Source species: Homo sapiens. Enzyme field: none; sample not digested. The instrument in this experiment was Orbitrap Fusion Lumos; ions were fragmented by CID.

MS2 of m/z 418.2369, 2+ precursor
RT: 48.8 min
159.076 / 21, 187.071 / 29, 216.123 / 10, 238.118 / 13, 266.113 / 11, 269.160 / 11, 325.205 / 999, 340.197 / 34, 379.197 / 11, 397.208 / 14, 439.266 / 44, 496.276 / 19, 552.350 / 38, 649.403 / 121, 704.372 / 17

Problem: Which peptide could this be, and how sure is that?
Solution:
#1 DAPIVAHL (very high)

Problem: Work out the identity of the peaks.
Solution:
  269.160 y2
  340.197 y3
  439.266 y4
  552.350 y5
  649.403 y6
  325.205 y6 2+
  187.071 b2
  397.208 b4
  496.276 b5
  704.372 b7
  266.113 b3-H2O
  379.197 b4-H2O
  159.076 a2